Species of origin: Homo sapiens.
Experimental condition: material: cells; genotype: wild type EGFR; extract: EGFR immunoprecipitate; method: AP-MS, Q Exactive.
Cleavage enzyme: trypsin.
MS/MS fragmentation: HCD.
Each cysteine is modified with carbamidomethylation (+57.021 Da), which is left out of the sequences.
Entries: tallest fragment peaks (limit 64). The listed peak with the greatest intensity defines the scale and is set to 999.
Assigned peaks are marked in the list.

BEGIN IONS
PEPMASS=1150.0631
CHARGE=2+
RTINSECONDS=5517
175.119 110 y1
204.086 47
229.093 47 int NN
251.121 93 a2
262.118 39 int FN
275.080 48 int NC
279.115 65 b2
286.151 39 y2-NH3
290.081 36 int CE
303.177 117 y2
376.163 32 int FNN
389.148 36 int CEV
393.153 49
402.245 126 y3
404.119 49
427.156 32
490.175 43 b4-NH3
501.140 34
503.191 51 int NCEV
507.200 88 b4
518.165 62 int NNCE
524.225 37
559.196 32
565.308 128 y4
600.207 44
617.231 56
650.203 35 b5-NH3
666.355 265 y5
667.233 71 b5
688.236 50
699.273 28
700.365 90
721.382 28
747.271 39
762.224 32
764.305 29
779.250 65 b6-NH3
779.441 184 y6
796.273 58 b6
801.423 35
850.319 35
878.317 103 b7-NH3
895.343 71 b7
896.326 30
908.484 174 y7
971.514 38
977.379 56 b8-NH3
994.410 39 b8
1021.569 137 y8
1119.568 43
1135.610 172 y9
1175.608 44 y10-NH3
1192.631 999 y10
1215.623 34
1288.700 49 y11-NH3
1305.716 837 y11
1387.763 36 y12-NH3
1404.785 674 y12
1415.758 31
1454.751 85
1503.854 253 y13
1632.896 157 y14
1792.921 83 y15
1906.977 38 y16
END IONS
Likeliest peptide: MFNNCEVVLGNLEITYVQR (secure)
PTMs: only the fixed ones
Molecular formula: C100H159N27O31S2
Monoisotopic mass: 2298.1137 Da
Precursor mass error: -0.9 ppm
Share of listed intensity explained: 85%
Bond coverage: 17 of 18
Protein match: Epidermal growth factor receptor (EGFR, P00533)
Protein positions: 54-72
Species: Homo sapiens
Neutral mass: 2298.112 Da
Residues whose order the peaks leave open: M1-F2